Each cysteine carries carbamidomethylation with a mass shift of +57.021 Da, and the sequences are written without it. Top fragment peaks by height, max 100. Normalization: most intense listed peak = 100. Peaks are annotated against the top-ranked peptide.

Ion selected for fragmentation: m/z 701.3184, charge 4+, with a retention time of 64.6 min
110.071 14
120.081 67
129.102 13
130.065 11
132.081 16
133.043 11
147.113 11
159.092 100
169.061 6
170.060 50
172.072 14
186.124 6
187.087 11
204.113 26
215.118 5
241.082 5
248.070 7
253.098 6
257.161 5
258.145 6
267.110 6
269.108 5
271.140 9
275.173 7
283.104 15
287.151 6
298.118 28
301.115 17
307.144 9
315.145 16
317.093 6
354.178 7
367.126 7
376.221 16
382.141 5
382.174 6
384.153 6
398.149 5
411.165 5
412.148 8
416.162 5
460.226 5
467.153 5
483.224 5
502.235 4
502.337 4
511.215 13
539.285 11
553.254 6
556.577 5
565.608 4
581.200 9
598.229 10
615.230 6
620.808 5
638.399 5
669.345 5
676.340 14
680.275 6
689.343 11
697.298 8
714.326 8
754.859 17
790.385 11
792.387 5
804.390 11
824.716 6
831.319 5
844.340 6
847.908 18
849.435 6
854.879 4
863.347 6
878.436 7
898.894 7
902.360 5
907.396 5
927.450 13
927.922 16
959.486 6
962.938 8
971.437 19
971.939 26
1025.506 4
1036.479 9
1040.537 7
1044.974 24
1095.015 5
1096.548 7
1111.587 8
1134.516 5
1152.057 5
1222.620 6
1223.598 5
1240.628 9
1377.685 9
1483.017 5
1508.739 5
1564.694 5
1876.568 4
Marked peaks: imm H = 110.071, imm F = 120.081, y1-H2O = 129.102, imm C(cam) = 133.043, y1 = 147.113, imm W = 159.092, internal GN = 172.072, internal SC = 248.070, y2-H2O = 257.161, y2-NH3 = 258.145, internal HE = 267.110, internal MH = 269.108, internal GNV = 271.140, y2 = 275.173, internal EGN-H2O = 283.104, a2 = 287.151, b2-NH3 = 298.118, internal EGN = 301.115, b2 = 315.145, y3 = 376.221, internal MHE = 398.149, y4 = 539.285, y14^3 = 565.608, b5-NH3 = 598.229, y10^2 = 620.808, y5 = 676.340, y11^2 = 689.343, b6-NH3 = 697.298, b6 = 714.326, y12^2 = 754.859, y6 = 790.385, y13^2 = 804.390, y14^2 = 847.908, y7 = 927.450, y15^2 = 927.922, y16-NH3^2 = 962.938, y16^2 = 971.437, y16^2 isotope = 971.939, y8 = 1040.537, y17^2 = 1044.974, y10-NH3 = 1223.598, y10 = 1240.628, y11 = 1377.685
Candidate sequences: {"WQEGNVFSCSVMHEALHNHYTQK": "low, 60%", "WQQ(deam)GNVFSCSVMHEALHNHYTQK": "very low, 15%", "WQQGN(deam)VFSCSVMHEALHNHYTQK": "very low, 15%"}

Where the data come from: In terms of species, the sample is from Homo sapiens. Sample conditions: clinical group: histologically normal; time: adult; material: urinary bladder; extract: SDS-PAGE gel protein fractionation; method: gel fractionation, LTQ Orbitrap Elite; fraction: 13. The peptides come from proteins digested with trypsin. Peptide fragmentation: HCD.